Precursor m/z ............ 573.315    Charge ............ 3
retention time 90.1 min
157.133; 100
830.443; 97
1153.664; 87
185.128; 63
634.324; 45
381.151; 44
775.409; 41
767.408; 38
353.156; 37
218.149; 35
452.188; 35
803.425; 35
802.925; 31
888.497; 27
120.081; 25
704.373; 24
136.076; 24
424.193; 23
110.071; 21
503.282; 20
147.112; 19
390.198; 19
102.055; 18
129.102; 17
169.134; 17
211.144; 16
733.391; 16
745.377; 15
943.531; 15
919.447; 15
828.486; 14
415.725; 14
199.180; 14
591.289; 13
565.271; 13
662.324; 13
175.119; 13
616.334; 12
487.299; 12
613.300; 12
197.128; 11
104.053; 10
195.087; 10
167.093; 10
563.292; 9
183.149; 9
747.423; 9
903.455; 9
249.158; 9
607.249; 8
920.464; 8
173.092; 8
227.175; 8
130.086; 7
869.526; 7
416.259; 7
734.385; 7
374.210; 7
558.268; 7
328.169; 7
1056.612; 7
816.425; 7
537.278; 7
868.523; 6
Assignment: LAGEGHPIIPVMLGDAK - 0.99
Formula: C77H128N20O22S
Theoretical neutral mass: 1716.9233 Da
Explained intensity: 72%
Backbone bonds with an ion: 13 of 16
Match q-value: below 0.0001
Fragment ions: Imm-E 102.055 | Imm-M 104.053 | Imm-H 110.071 | y1-H2O 129.102 | y1-NH3 130.086 | y1 147.112 | a2 157.133 | y3++ 167.093 | internal-PV-CO 169.134 | internal-PI-CO 183.149 | b2 185.128 | internal-GH 195.087 | internal-PV 197.128 | internal-II-CO 199.180 | internal-PI 211.144 | y2 218.149 | internal-II 227.175 | internal-PVM 328.169 | internal-GEGH 381.151 | y4 390.198 | y8++ 415.725 | y5 503.282 | a6 537.278 | b6 565.271 | internal-PVMLGD 613.300 | y6 634.324 | b7 662.324 | y7 733.391 | y15++ 767.408 | b8 775.409 | y16++ 802.925 | y16++ 13C 803.425 | y8 830.443 | b9 888.497 | y9 943.531 | y10 1056.612 | y11 1153.664
Probable co-eluting peptide: AAGMGGIVC[+57.0215]SAEEAAAVR, 3+, precursor 573.94. Ions: y1 175.119 | y4 416.259 | y5 487.299 | b7 558.268 | y8 816.425 | y9 903.455

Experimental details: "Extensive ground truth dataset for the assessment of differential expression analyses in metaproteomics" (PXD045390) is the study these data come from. Proteolytic enzyme: trypsin. Setup: Orbitrap Exploris 480, HCD.